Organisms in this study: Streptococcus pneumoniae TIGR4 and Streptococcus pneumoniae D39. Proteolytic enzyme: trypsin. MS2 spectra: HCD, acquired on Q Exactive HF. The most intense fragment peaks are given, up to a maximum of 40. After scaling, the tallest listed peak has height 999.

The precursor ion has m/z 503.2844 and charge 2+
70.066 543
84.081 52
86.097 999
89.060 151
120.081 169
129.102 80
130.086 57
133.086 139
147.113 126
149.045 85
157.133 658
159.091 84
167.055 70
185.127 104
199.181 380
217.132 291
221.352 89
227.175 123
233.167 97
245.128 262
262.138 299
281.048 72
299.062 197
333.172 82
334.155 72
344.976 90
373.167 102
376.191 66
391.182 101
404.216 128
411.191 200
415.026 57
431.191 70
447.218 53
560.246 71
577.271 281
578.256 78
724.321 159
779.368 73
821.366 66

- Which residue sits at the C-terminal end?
  That is lysine (K).

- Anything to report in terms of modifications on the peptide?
  No, nothing to report.

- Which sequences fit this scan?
  ILFLDAADK
Confidence in the match: 98%
Not ruled out: -

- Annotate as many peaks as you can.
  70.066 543 unassigned
84.081 52 immonium K-17
86.097 999 immonium L/I
89.060 151 unassigned
120.081 169 immonium F
129.102 80 y_1-18
130.086 57 y_1-17
133.086 139 unassigned
147.113 126 y_1
149.045 85 unassigned
157.133 658 unassigned
159.091 84 unassigned
167.055 70 unassigned
185.127 104 unassigned
199.181 380 a_2
217.132 291 unassigned
221.352 89 unassigned
227.175 123 b_2
233.167 97 unassigned
245.128 262 unassigned
262.138 299 y_2
281.048 72 unassigned
299.062 197 unassigned
333.172 82 y_3
334.155 72 unassigned
344.976 90 unassigned
373.167 102 unassigned
376.191 66 unassigned
391.182 101 unassigned
404.216 128 y_4
411.191 200 unassigned
415.026 57 unassigned
431.191 70 unassigned
447.218 53 unassigned
560.246 71 unassigned
577.271 281 unassigned
578.256 78 unassigned
724.321 159 unassigned
779.368 73 unassigned
821.366 66 unassigned

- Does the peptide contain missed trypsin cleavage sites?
  Zero missed sites.